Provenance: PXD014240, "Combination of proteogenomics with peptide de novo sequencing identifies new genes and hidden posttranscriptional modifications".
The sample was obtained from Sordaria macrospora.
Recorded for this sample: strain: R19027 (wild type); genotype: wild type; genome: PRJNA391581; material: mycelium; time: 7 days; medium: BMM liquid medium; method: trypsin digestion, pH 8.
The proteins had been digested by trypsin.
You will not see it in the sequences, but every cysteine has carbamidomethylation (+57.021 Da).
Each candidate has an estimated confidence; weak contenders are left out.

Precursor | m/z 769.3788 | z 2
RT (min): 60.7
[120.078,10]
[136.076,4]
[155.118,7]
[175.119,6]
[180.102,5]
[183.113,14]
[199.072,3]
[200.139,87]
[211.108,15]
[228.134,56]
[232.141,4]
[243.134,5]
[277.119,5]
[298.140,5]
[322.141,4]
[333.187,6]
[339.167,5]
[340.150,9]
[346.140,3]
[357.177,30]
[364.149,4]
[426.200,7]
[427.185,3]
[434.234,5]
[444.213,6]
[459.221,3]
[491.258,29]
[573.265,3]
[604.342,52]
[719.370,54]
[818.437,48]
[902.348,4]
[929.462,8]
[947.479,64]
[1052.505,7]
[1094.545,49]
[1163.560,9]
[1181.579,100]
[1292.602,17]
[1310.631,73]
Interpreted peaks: y1 +R 175.12, y2 +G 232.14, y3 +T 333.19, y4 +T 434.23, y5 +G 491.26, y6 +L 604.34, y7 +D 719.37, y8 +V 818.44, y9 +E 947.48, y10 +F 1094.55, y11 +S 1181.58, y12 +E 1310.63, b2 +NL 228.13, b3 +E 357.18, b4 +S 444.21, y9-H2O 929.46, y11-H2O 1163.56, y12-H2O 1292.60, b2-NH3 211.11, b3-H2O 339.17, b3-NH3 340.15, b4-H2O 426.20, b4-NH3 427.19, b5-H2O 573.27, a2 200.14, internal-LE 243.13, internal-FE 277.12, internal-ESF-H2O 346.14, internal-ESF 364.15
Candidates, best first: {"NLESFEVDLGTTGR": "99%"}
PTMs: none | Calculated monoisotopic mass: 1536.7420 Da | Intensity explained: 92% | Observed mass: 1536.743 Da | Residues the ladder does not order: N1-L2